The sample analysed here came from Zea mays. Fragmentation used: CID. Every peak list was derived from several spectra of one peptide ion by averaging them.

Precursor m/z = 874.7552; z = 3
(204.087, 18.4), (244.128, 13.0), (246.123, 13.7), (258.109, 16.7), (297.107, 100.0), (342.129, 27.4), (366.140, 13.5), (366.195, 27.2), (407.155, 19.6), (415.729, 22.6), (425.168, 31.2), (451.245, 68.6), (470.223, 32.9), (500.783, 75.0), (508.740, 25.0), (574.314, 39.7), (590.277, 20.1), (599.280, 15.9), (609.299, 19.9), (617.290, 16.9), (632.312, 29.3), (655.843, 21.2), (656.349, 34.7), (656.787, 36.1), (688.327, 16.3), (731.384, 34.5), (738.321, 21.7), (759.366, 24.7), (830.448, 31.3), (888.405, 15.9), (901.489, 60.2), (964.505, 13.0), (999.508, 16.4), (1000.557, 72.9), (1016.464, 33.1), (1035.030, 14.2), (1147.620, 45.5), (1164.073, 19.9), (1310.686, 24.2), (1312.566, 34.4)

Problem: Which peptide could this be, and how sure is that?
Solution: KFGGNQVVAVFYPEDKFAAEQYD
Posterior probability: 99%

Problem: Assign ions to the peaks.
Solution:
| m/z | ion |
|---|---|
| 244.13 | int(DK) |
| 258.11 | int(EQ) |
| 297.11 | y2 |
| 342.13 | int(PED) |
| 366.20 | b7^2 |
| 407.16 | y3-H2O |
| 415.73 | b8^2 |
| 425.17 | y3 |
| 451.25 | b9^2 |
| 470.22 | int(PEDK) |
| 500.78 | b10^2 |
| 574.31 | b11^2 |
| 617.29 | int(PEDKF) |
| 632.31 | b6 |
| 655.84 | b12^2 |
| 656.79 | y11^2 |
| 688.33 | int(PEDKFA) |
| 731.38 | b7 |
| 738.32 | y12^2 |
| 830.45 | b8 |
| 888.41 | y15-NH3^2 |
| 901.49 | b9 |
| 999.51 | b18^2 |
| 1000.56 | b10 |
| 1035.03 | b19^2 |
| 1147.62 | b11 |
| 1310.69 | b12 |
| 1312.57 | y11 |